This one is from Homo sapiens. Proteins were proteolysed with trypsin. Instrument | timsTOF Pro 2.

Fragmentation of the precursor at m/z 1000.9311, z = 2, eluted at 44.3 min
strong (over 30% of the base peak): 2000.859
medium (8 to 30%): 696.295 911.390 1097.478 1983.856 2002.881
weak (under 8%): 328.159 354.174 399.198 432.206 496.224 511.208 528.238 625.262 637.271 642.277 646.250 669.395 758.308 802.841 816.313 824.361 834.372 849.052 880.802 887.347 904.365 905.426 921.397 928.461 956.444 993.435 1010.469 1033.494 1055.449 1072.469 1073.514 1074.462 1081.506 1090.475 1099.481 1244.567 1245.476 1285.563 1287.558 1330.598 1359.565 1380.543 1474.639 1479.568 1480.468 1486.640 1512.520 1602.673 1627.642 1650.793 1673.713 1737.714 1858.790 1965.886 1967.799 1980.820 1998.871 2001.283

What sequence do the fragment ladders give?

The precursor has m/z 1000.9311 and charge 2+, which gives a neutral mass of 1999.848 Da.

Here is the y series, read from the C-terminus and starting from water plus a proton (19.018):
y 496.224: +477.206 = a stretch of undetermined residues
y 625.262: +129.038 = E
y 696.295: +71.033 = A
y 824.361: +128.066 = Q
y 911.390: +87.029 = S
y 1010.469: +99.079 = V
y 1244.567: +234.098 = a gap (could be A + Y, or F + S, or H + P, in either order)
y 1602.673: +358.106 = a stretch of undetermined residues
y 1673.713: +71.040 = A
y 1858.790: +185.077 = a gap (could be A + N, or G + Q, in either order)
Difference between MH+ and the last y ion: 142.06 = tentatively A + A

The b series goes from the N-terminus, and its starting value is a proton (1.007):
b 328.159: +327.152 = a stretch of undetermined residues
b 399.198: +71.039 = A
b 528.238: +129.040 = E
b 642.277: +114.039 = N
b 904.365: +262.088 = a gap (could be D + F, or M + M, in either order)
b 1090.475: +186.110 = a gap (could be S + V, in either order)

Given the precursor mass, the b ion at 642.277 and the y ion at 1244.567 break bonds that are 115.02 apart: D
Given the precursor mass, the b ion at 904.365 and the y ion at 1244.567 break bonds that are 147.07 apart: F
Given the precursor mass, the b ion at 904.365 and the y ion at 1010.469 break bonds that are 87.03 apart: S

Partial sequence: (142.06 Da)(185.077 Da)AENDFSVSQAE(477.206 Da).

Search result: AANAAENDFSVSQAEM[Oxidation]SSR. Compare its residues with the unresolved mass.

Gap 142.06 -> AA (142.074)
Gap 185.077 -> NA (185.080)
Gap 477.206 -> M[Oxidation]SSR (477.201)
Total: 1999.854 Da calculated, 1999.848 Da from the precursor.

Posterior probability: 99%
Interpreted peaks:
prec: 2000.859
y8: 911.390
y10: 1097.478
y6: 696.295
b11-18: 1072.469
b9-17: 887.347
b11: 1090.475
y5: 625.262
b7: 642.277
y9: 1010.469
y7: 824.361
b6: 528.238
b9: 904.365
y9-17: 993.435
y4: 496.224
y14: 1602.673
b5: 399.198
y17-17(2+): 921.397
y12: 1359.565
b13-18: 1287.558
y15: 1673.713
b4: 328.159
b6-17: 511.208
y11: 1244.567
y17: 1858.790
y10-64: 1033.494